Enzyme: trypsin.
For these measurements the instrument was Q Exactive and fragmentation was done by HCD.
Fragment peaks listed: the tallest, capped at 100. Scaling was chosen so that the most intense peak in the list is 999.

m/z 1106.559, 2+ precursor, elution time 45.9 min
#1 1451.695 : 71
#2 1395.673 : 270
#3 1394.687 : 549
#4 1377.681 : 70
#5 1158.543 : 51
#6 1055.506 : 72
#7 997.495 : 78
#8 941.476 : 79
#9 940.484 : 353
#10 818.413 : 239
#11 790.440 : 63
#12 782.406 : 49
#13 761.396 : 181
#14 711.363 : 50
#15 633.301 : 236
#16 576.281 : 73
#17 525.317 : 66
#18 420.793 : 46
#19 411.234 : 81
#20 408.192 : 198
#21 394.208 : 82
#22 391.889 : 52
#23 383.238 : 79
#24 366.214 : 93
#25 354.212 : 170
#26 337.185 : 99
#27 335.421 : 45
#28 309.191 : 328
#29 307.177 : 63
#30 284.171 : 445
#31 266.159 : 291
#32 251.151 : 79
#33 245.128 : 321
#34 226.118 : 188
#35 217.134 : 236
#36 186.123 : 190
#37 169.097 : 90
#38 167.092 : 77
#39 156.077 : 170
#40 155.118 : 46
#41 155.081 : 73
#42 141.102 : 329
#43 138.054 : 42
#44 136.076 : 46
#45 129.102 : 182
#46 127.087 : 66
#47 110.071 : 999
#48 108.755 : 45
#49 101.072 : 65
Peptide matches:
1. K[Carbamidomethyl]GPAPFYPLEDGTAGEQLHK	speculative, 20%
2. [Carbamidomethyl]-KGPAPFYPLEDGTAGEQLHK	speculative, 15%
The doubt is over which residue is modified.
Identified fragments (best match):
ion	m/z
immonium Q	101.072
immonium H	110.071
int GP-CO	127.087
y(1)-H2O	129.102
immonium Y	136.076
int PA-CO	141.102
int GP	155.081
int PA	169.097
int PF-CO	217.134
b(2)-NH3	226.118
int PF	245.128
int LH	251.151
y(2)-H2O	266.159
y(2)	284.171
a(4)	383.238
b(4)-NH3	394.208
int PFY	408.192
b(4)	411.234
y(4)	525.317
int PAPFY	576.281
y(7)	782.406
b(7)	818.413
y(9)	940.484
y(10)	1055.506
y(13)-NH3	1377.681
y(13)	1394.687